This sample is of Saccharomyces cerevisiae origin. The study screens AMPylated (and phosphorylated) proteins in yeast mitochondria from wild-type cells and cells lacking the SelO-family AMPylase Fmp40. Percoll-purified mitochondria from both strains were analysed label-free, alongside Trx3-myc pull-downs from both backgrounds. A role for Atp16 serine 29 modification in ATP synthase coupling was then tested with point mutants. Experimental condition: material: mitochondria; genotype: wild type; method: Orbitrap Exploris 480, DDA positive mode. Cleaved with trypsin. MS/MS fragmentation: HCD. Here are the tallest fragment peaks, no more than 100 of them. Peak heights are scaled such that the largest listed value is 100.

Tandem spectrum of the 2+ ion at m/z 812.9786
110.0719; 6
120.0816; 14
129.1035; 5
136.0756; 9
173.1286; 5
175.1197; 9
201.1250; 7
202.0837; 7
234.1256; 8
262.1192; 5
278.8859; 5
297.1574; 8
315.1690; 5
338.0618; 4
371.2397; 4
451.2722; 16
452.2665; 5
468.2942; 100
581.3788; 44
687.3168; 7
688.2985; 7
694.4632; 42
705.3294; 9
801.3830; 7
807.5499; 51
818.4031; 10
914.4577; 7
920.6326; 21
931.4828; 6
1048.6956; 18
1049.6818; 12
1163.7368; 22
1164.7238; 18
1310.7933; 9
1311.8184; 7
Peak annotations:
y1+: 175.12
y3+: 371.24
y4+: 468.29
y5+: 581.38
y6+: 694.46
y7+: 807.55
y8+: 920.63
y9+: 1048.70
y10+: 1163.74
y11+: 1310.79
b2+: 201.13
b3+: 315.17
b6+: 705.33
b7+: 818.40
b8+: 931.48
y4-NH3+: 451.27
b3-H2O+: 297.16
b6-H2O+: 687.32
b6-NH3+: 688.30
b7-NH3+: 801.38
b8-NH3+: 914.46
a2+: 173.13
internal SN: 202.08
internal NF-CO: 234.13
internal NF: 262.12
F immonium: 120.08
Call: ISNFDQLLILPPVR [secure]
Molecular formula: C76H125N19O20
Theoretical neutral mass: 1623.9348 Da
Backbone bonds with an ion: 11 of 13
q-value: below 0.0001
Organism: Saccharomyces cerevisiae
Order taken from the database: I1-S2, P12-V13